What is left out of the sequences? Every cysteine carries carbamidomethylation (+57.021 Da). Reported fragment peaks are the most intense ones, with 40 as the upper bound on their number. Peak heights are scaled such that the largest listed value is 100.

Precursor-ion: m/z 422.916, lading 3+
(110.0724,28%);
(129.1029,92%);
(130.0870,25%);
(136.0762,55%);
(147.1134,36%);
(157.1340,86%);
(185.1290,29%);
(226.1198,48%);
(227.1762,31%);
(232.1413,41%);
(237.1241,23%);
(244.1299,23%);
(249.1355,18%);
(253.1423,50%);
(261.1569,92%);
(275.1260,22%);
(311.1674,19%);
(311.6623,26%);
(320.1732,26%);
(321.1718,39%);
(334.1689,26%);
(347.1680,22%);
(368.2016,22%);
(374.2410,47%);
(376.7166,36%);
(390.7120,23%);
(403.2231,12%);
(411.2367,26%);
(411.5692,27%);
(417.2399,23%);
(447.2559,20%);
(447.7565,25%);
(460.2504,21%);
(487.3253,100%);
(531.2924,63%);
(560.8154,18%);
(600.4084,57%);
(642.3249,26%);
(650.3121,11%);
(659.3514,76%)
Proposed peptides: {"KHHTYILINK": "99%"}
Formula: C59H95N17O14 | Intensity explained: 51% | Taxon: Homo sapiens | Observed mass: 1265.726 Da
Explained peaks: 110.0724 = immonium H; 129.1029 = y1-H2O; 130.0870 = y1-NH3; 136.0762 = immonium Y; 147.1134 = y1; 227.1762 = IL internal; 244.1299 = y2-NH3; 249.1355 = b2-NH3; 261.1569 = y2; 275.1260 = HH internal; 334.1689 = b5^2; 374.2410 = y3; 390.7120 = b6^2; 403.2231 = b3; 417.2399 = parent-NH3^3; 447.2559 = b7^2; 487.3253 = y4; 560.8154 = b9^2; 600.4084 = y5; 650.3121 = b5-NH3

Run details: The sample analysed here came from Homo sapiens. Peptides were produced with trypsin as the protease. The spectra were recorded with HCD fragmentation.